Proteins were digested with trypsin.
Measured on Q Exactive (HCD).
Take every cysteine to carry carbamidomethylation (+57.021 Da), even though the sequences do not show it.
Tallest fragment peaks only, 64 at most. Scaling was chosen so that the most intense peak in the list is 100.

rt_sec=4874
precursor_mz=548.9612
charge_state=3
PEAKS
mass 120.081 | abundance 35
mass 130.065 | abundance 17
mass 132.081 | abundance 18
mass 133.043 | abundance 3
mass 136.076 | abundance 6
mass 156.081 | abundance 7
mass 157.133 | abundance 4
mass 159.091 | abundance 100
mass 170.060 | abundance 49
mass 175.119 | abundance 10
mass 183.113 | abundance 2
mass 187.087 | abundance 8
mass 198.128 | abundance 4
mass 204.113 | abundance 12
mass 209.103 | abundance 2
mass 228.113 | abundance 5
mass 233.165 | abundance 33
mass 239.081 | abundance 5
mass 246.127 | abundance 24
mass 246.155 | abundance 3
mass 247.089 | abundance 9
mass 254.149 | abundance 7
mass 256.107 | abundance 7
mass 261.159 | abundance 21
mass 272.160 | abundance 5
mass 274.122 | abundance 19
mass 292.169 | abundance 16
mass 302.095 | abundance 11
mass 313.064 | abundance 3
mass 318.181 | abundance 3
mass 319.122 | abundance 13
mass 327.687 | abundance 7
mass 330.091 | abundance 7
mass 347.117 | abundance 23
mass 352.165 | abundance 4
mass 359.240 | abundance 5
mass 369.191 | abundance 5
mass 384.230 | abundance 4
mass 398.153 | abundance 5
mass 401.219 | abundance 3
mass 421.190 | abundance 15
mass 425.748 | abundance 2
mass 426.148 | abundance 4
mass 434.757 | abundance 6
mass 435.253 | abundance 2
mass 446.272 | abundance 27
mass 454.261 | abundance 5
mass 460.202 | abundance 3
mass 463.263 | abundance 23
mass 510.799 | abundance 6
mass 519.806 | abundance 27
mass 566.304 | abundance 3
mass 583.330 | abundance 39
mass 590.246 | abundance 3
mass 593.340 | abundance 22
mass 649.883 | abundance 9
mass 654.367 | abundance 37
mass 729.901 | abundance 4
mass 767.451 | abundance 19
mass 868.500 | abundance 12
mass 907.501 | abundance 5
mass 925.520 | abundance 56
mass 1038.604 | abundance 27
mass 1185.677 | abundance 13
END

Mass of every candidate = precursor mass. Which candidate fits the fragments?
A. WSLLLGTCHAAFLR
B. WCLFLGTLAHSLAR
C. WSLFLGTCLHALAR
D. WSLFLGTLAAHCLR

B.

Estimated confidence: very strong
Marked peaks: W immonium = 159.09; y9 = 925.52; y5 = 583.33; y6 = 654.37; F immonium = 120.08; int LF-CO = 233.17; y10(2+) = 519.81; y10 = 1038.60; y4 = 446.27; int CL-CO = 246.13; y9(2+) = 463.26; b2 = 347.12; y11(2+) = 593.34; int LF = 261.16; int CL = 274.12; y7 = 767.45; y5(2+) = 292.17; int CLF = 421.19; a2 = 319.12; y11 = 1185.68; y8 = 868.50; y1 = 175.12; y12(2+) = 649.88; y6(2+) = 327.69; int LGT-H2O = 254.15; y10-H2O(2+) = 510.80; y8(2+) = 434.76; y9-H2O(2+) = 454.26; y9-H2O = 907.50; int LGT = 272.16; y3 = 359.24; y13(2+) = 729.90; y7(2+) = 384.23; int FLG = 318.18; y2 = 246.16; y5-NH3 = 566.30; b3 = 460.20; C(cam) immonium = 133.04; int AH = 209.10; y8-H2O(2+) = 425.75